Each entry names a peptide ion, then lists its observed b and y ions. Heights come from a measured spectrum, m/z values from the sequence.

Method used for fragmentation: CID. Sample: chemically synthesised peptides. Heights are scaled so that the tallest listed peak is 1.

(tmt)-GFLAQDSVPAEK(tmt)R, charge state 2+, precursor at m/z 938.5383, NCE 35
287.19 -> I=0.02 (b1)
434.26 -> I=0.10 (b2)
508.31 -> I=0.03 (y7++)
532.38 -> I=0.27 (y2)
547.34 -> I=0.12 (b3)
618.38 -> I=0.10 (b4)
661.42 -> I=0.02 (y3)
665.37 -> I=0.01 (y10++)
721.91 -> I=0.02 (y11++)
732.46 -> I=0.01 (y4)
746.44 -> I=0.11 (b5)
795.45 -> I=0.03 (y12++)
829.51 -> I=0.39 (y5)
851.48 -> I=0.08 (b12++)
861.47 -> I=1.00 (b6)
928.58 -> I=0.02 (y6)
948.50 -> I=0.09 (b7)
1015.61 -> I=0.69 (y7)
1047.57 -> I=0.24 (b8)
1130.64 -> I=0.09 (y8)
1215.66 -> I=0.02 (b10)
1258.70 -> I=0.07 (y9)
1329.73 -> I=0.12 (y10)
1344.70 -> I=0.17 (b11)
1442.82 -> I=0.05 (y11)
1589.88 -> I=0.01 (y12)
1701.96 -> I=0.05 (b12)

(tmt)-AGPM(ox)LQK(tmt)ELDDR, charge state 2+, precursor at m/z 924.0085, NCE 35
290.15 -> I=0.69 (y2)
301.21 -> I=0.06 (b1)
358.23 -> I=0.07 (b2)
405.17 -> I=0.06 (y3)
518.26 -> I=0.13 (y4)
602.32 -> I=0.03 (b4)
623.35 -> I=0.01 (y8++)
647.30 -> I=0.04 (y5)
665.38 -> I=0.05 (b8++)
696.87 -> I=0.01 (y9++)
715.40 -> I=0.04 (b5)
745.40 -> I=0.07 (y10++)
773.91 -> I=0.12 (y11++)
779.44 -> I=0.21 (b10++)
836.95 -> I=0.75 (b11++)
843.46 -> I=0.09 (b6)
1004.56 -> I=0.12 (y6)
1132.62 -> I=0.04 (y7)
1200.72 -> I=0.09 (b7)
1245.70 -> I=0.03 (y8)
1329.76 -> I=0.11 (b8)
1442.84 -> I=0.07 (b9)
1489.79 -> I=0.03 (y10)
1546.81 -> I=0.11 (y11)
1557.87 -> I=1.00 (b10)
1672.90 -> I=0.85 (b11)

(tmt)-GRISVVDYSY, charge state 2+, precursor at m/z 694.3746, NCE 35
269.11 -> I=0.02 (y2)
371.74 -> I=0.02 (b5++)
421.28 -> I=0.05 (b6++)
443.29 -> I=0.05 (b2)
478.79 -> I=1.00 (b7++)
556.38 -> I=0.02 (b3)
560.32 -> I=0.12 (b8++)
603.84 -> I=0.13 (b9++)
742.48 -> I=0.02 (b5)
841.55 -> I=0.03 (b6)
956.57 -> I=0.05 (b7)
1119.64 -> I=0.02 (b8)

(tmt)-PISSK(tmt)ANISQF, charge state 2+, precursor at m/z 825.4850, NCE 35
381.18 -> I=0.01 (y3)
440.31 -> I=0.12 (b2)
486.32 -> I=0.10 (b5++)
521.84 -> I=0.11 (b6++)
527.34 -> I=0.08 (b3)
578.86 -> I=0.86 (b7++)
605.84 -> I=0.01 (y9++)
608.30 -> I=0.01 (y5)
614.37 -> I=0.06 (b4)
635.40 -> I=0.83 (b8++)
662.38 -> I=0.02 (y10++)
678.92 -> I=0.56 (b9++)
679.34 -> I=0.26 (y6)
742.95 -> I=1.00 (b10++)
971.63 -> I=0.07 (b5)
1036.60 -> I=0.06 (y7)
1042.67 -> I=0.06 (b6)
1123.63 -> I=0.11 (y8)
1156.71 -> I=0.07 (b7)
1210.66 -> I=0.21 (y9)
1269.79 -> I=0.07 (b8)
1323.75 -> I=0.04 (y10)
1356.83 -> I=0.05 (b9)

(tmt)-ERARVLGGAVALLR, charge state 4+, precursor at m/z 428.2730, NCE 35
175.12 -> I=0.10 (y1)
201.15 -> I=0.01 (y3++)
236.67 -> I=0.02 (y4++)
248.16 -> I=0.02 (b4+++)
258.16 -> I=0.02 (b2++)
281.18 -> I=0.01 (b5+++)
286.20 -> I=0.02 (y5++)
288.20 -> I=0.17 (y2)
337.88 -> I=0.03 (b7+++)
356.89 -> I=0.08 (b8+++)
359.21 -> I=0.03 (b1)
371.73 -> I=0.28 (b4++)
380.57 -> I=0.32 (b9+++)
401.29 -> I=0.33 (y3)
413.59 -> I=0.40 (b10+++)
437.27 -> I=0.24 (b11+++)
451.29 -> I=0.12 (y13+++)
472.32 -> I=0.68 (y4)
474.96 -> I=0.08 (b12+++)
506.32 -> I=0.02 (b7++)
512.66 -> I=0.03 (b13+++)
534.83 -> I=0.15 (b8++)
562.87 -> I=0.06 (y11++)
570.35 -> I=1.00 (b9++)
571.39 -> I=0.23 (y5)
598.39 -> I=0.03 (y12++)
619.88 -> I=0.39 (b10++)
642.43 -> I=0.01 (y6)
655.40 -> I=0.38 (b11++)
699.45 -> I=0.02 (y7)
711.94 -> I=0.20 (b12++)

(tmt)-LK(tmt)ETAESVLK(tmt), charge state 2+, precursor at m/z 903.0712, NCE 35
343.25 -> I=0.09 (b1)
376.28 -> I=0.87 (y1)
489.36 -> I=0.82 (y2)
501.32 -> I=0.06 (b5++)
565.84 -> I=0.18 (b6++)
588.43 -> I=0.24 (y3)
609.36 -> I=0.41 (b7++)
658.89 -> I=0.38 (b8++)
675.46 -> I=1.00 (y4)
700.51 -> I=0.54 (b2)
715.44 -> I=0.29 (b9++)
731.95 -> I=0.76 (y9++)
804.50 -> I=0.32 (y5)
829.55 -> I=0.78 (b3)
875.54 -> I=0.41 (y6)
930.60 -> I=0.23 (b4)
976.59 -> I=0.79 (y7)
1001.64 -> I=0.35 (b5)
1105.63 -> I=0.46 (y8)
1130.68 -> I=0.96 (b6)
1217.71 -> I=0.40 (b7)
1316.78 -> I=0.66 (b8)
1429.87 -> I=0.85 (b9)
1462.89 -> I=0.28 (y9)

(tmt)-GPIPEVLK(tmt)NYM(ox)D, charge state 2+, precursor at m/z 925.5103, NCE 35
497.33 -> I=0.75 (b3)
646.92 -> I=0.50 (b8++)
703.94 -> I=0.75 (b9++)
723.42 -> I=0.25 (b5)
785.47 -> I=1.00 (b10++)
858.99 -> I=0.50 (b11++)
1353.69 -> I=0.75 (y9)

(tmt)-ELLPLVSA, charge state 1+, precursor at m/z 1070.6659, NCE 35
359.21 -> I=0.13 (b1)
472.30 -> I=0.33 (b2)
486.29 -> I=0.03 (y5)
585.38 -> I=1.00 (b3)
599.38 -> I=0.02 (y6)
682.43 -> I=0.09 (b4)
795.52 -> I=0.42 (b5)
894.59 -> I=0.96 (b6)
981.62 -> I=0.84 (b7)

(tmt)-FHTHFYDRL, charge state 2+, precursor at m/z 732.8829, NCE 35
283.65 -> I=0.01 (y4++)
288.20 -> I=0.28 (y2)
357.18 -> I=0.03 (y5++)
376.71 -> I=0.02 (b4++)
377.24 -> I=0.21 (b1)
403.23 -> I=0.09 (y3)
425.71 -> I=0.01 (y6++)
450.24 -> I=0.06 (b5++)
476.24 -> I=0.01 (y7++)
514.30 -> I=0.21 (b2)
531.77 -> I=0.08 (b6++)
544.77 -> I=0.09 (y8++)
566.29 -> I=0.11 (y4)
589.29 -> I=0.15 (b7++)
615.35 -> I=0.14 (b3)
667.34 -> I=1.00 (b8++)
713.36 -> I=0.16 (y5)
752.40 -> I=0.09 (b4)
850.42 -> I=0.18 (y6)
899.47 -> I=0.12 (b5)
951.47 -> I=0.22 (y7)
1062.54 -> I=0.15 (b6)
1088.53 -> I=0.31 (y8)
1177.56 -> I=0.51 (b7)